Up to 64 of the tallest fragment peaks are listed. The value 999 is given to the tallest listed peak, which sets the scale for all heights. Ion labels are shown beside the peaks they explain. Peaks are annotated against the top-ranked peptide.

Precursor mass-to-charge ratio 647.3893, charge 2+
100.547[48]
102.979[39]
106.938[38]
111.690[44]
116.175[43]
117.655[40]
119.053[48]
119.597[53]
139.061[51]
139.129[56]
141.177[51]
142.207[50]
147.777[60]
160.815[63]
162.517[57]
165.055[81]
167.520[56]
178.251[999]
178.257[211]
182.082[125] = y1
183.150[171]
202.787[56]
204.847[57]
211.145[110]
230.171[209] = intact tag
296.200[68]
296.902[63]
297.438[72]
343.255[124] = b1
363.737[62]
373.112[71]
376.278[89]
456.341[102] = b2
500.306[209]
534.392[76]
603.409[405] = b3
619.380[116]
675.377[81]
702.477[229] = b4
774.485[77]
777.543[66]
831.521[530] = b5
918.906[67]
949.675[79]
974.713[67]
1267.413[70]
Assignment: [TMT6plex]-IIFVEPLAY, probability 99%
Chemical formula: C62[13C]4H101N10[15N]O15
Theoretical neutral mass: 1292.7583 Da
Mass error: +4.4 ppm
Intensity explained: 31%
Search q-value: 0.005
Protein: Pyruvate phosphate dikinase PEP/pyruvate-binding (Dhaf_1046, B8FZN2)
Residues: 699-707
Protein's organism: Desulfitobacterium hafniense
Termini: one end was not made by the enzyme

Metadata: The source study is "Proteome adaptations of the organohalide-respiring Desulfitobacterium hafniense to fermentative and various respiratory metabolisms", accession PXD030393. Source species: Desulfitobacterium hafniense DCB-2. Sample details: strain: DCB-2; material: cells; extract: OFF-Gel peptide fraction; fraction: 01. The enzyme used for digestion was trypsin. Mass spectrometer Orbitrap Fusion Lumos, fragmentation HCD.